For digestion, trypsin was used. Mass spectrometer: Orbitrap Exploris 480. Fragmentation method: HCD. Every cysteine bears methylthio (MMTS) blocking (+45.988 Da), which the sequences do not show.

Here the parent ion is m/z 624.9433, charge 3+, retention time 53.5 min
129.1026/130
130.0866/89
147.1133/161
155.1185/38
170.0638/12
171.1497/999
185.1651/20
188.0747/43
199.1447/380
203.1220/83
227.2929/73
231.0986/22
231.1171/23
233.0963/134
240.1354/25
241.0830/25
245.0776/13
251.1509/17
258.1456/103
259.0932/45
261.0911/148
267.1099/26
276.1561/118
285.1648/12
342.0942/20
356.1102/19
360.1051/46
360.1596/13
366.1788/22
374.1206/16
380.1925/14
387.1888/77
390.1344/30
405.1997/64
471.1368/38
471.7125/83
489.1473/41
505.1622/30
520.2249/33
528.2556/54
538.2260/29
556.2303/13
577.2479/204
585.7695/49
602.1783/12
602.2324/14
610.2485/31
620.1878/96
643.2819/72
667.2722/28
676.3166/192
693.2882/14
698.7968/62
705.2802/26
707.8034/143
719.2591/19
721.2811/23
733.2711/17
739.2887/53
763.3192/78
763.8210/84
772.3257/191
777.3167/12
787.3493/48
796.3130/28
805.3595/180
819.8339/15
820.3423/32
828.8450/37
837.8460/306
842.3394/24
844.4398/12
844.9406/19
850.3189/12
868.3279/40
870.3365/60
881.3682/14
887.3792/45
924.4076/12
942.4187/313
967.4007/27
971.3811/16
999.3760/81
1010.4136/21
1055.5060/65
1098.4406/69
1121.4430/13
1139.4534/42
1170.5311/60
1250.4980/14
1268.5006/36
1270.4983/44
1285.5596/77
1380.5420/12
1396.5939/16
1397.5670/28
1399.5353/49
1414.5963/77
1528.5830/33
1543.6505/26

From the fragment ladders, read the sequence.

From precursor m/z 624.9433 and charge 3+, the neutral mass comes to 1871.808 Da.

y series, read from the C-terminus, beginning at water plus a proton (19.018):
y1 147.1133: +128.0955 = K
y2 276.1561: +129.0428 = E
y3 405.1997: +129.0436 = E
y4 520.2249: +115.0252 = D
y5 577.2479: +57.0230 = G
y6 676.3166: +99.0687 = V
y7 805.3595: +129.0429 = E
y8 942.4187: +137.0592 = H
y9 1055.5060: +113.0873 = L/I
y10 1170.5311: +115.0251 = D
y11 1285.5596: +115.0285 = D
y12 1414.5963: +129.0367 = E
y13 1543.6505: +129.0542 = E
Subtracting the last y ion from MH+: 329.16 = an open gap

Sequence with mass gaps: <gap 329.16>EEDDLHEVGDEEK. L = Leu or Ile.

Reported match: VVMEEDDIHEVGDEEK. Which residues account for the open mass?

329.16 = VVM (calculated 329.177)
Peptide mass: 1871.809 Da (calculated).

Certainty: 99%
Fragment annotation: y1-H2O = 129.10 | y1-NH3 = 130.09 | y1 = 147.11 | a2 = 171.15 | b2 = 199.14 | internal VM-CO = 203.12 | internal EE-CO = 231.10 | internal VM = 231.12 | internal ME-CO = 233.10 | internal EE-H2O = 241.08 | internal ED = 245.08 | internal IH = 251.15 | y2-H2O = 258.15 | internal EE = 259.09 | internal ME = 261.09 | internal HE = 267.11 | y2 = 276.16 | internal EDD-H2O = 342.09 | internal EED-H2O = 356.11 | internal EDD = 360.11 | internal VME = 360.16 | internal DIH = 366.18 | internal EED = 374.12 | internal IHE = 380.19 | y3-H2O = 387.19 | internal MEE = 390.13 | y3 = 405.20 | y8 2+ = 471.71 | internal EEDD = 489.15 | internal MEED = 505.16 | y4 = 520.22 | y9 2+ = 528.26 | y5 = 577.25 | y10 2+ = 585.77 | y11 2+ = 643.28 | y6 = 676.32 | y12-H2O 2+ = 698.80 | y12 2+ = 707.80 | y13-H2O 2+ = 763.32 | y13-H2O 2+ M+1 = 763.82 | y13 2+ = 772.33 | y7-H2O = 787.35 | y7 = 805.36 | y14-H2O 2+ = 828.85 | y14 2+ = 837.85 | y15 2+ = 887.38 | y8-H2O = 924.41 | y8 = 942.42 | y9 = 1055.51 | y10 = 1170.53 | y11 = 1285.56 | y12-H2O = 1396.59 | y12-NH3 = 1397.57 | y12 = 1414.60 | y13 = 1543.65